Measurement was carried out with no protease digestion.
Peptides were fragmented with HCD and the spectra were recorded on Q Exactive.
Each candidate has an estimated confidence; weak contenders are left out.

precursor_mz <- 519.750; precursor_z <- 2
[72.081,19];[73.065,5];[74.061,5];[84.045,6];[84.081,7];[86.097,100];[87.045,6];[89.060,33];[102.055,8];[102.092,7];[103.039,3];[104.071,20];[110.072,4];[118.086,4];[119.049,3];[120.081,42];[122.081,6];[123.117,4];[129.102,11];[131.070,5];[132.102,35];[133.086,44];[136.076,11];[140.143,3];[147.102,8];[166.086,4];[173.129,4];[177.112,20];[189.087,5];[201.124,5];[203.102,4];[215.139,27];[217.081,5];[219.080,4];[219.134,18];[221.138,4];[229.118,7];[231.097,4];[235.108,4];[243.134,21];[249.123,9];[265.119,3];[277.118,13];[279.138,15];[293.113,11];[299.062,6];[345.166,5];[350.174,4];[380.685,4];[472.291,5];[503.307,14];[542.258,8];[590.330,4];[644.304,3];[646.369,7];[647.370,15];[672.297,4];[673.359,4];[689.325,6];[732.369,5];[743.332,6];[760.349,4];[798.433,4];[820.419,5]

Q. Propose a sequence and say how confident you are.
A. LEANNFAM(+15.99)L
Certainty: 99%

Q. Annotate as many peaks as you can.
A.
  84.05 immonium E-H2O
  86.10 immonium L/I
  102.06 immonium E
  120.08 immonium F
  132.10 y1+
  215.14 a2+
  243.13 b2+
  279.14 y2+
  350.17 y3+
  542.26 b5+
  672.30 b6-NH3+
  689.33 b6+
  732.37 y7-CH4SO+
  743.33 b7-NH3+

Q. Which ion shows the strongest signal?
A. You are looking at immonium L/I at m/z 86.097, which corresponds to the immonium ion of leucine or isoleucine.

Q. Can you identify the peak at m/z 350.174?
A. m/z 350.174 corresponds to y3+, i.e. the last 3 residues (AML), charge 1+.

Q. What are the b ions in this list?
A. b2, b5 and b6.